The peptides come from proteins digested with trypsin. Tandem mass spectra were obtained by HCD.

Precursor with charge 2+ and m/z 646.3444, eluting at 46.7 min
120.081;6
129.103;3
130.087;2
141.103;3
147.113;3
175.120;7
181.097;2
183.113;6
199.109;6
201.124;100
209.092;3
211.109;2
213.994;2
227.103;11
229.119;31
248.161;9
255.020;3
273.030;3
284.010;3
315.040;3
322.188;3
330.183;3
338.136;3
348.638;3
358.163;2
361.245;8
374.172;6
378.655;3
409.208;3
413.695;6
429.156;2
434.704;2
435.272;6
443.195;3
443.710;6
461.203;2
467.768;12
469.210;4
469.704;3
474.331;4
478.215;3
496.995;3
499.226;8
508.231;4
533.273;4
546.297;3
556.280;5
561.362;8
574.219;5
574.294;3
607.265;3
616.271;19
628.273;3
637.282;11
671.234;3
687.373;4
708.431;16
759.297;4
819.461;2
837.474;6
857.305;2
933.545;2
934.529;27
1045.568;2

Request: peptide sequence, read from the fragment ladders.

The precursor ion at m/z 646.3444 carries charge 2+, so its neutral mass is 1290.674 Da.

y ladder, starting at 19.018 for water plus a proton, read from the C-terminus:
y1 147.113: +128.095 = K
y2 248.161: +101.048 = T
y3 361.245: +113.084 = L/I
y4 474.331: +113.086 = L/I
y5 561.362: +87.031 = S
y6 708.431: +147.069 = F
y7 837.474: +129.043 = a gap consistent with E
y8 934.529: +97.055 = P
MH+ minus the last y ion: 357.15 = a stretch of undetermined residues

b series, N-terminal residue first, counted from a proton (1.007):
b2 229.119: +228.112 = a gap, perhaps D + L/I, or E + V, or M + P
b3 358.163: +129.044 = E

Together the steps give (228.112 Da)EP(129.043 Da)FSLLTK, with each open stretch written as its mass. I and L are not distinguished.

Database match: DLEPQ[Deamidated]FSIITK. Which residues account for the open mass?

DL weighs 228.111, for the gap of 228.112.
Q[Deamidated] weighs 129.043, for the gap of 129.043.
Total: 1290.671 Da calculated, 1290.674 Da from the precursor.

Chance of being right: 99%
Annotation: 120.081 immonium F | 129.103 y1-18 | 130.087 y1-17 | 147.113 y1 | 199.109 EP-28 internal | 201.124 a2 | 209.092 EP-18 internal | 211.109 b2-18 | 227.103 EP internal | 229.119 b2 | 248.161 y2 | 358.163 b3 | 361.245 y3 | 374.172 PQ[Deamidated]F internal | 461.203 PQ[Deamidated]FS internal | 467.768 y8^2 | 474.331 y4 | 561.362 y5 | 687.373 PQ[Deamidated]FSII internal | 708.431 y6 | 819.461 y7-18 | 837.474 y7 | 934.529 y8 | 1045.568 y9-18